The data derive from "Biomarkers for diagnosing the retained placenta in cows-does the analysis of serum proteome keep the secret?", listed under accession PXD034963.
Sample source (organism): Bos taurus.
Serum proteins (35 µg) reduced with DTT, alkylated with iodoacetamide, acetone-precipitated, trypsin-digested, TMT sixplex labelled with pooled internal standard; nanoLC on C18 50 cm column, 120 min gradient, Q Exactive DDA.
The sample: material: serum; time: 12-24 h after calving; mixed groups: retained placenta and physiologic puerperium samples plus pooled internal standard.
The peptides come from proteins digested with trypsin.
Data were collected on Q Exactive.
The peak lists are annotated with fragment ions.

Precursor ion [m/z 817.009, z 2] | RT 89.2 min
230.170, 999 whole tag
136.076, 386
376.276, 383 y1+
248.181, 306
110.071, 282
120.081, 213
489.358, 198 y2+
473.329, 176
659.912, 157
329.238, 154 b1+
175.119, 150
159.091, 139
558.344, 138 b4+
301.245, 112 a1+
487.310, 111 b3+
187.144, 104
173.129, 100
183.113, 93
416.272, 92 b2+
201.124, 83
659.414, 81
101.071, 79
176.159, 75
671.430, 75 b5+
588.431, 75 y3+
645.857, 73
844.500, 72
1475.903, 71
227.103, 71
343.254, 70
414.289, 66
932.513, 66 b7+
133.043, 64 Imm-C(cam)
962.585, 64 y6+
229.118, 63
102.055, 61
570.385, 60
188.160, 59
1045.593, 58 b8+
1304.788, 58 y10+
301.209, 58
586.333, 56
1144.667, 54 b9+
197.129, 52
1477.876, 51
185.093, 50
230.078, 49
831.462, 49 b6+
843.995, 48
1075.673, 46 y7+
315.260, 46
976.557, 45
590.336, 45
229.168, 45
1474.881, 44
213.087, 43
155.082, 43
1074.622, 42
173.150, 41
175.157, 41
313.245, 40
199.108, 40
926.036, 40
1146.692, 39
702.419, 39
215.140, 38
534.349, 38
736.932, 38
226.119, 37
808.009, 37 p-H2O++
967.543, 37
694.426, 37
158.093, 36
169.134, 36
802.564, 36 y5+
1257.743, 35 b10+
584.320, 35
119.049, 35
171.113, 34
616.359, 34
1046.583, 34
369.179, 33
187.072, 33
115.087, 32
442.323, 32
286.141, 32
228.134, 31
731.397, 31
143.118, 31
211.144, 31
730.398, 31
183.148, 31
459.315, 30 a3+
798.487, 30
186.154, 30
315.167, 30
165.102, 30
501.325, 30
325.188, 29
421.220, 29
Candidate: [TMT6plex]-VSAALC[Carbamidomethyl]TLVLK[TMT6plex], 99%
Modified residues: a TMT 6/10/11-plex tag on the N-terminus, carbamidomethylation on C6 and a TMT 6/10/11-plex tag on K11 | Molecular formula: C68[13C]8H135N15[15N]2O19S | Theoretical neutral mass: 1632.0050 Da | Explained intensity: 36% | Bond coverage: 10 of 10 | Neutral mass: 1632.003 Da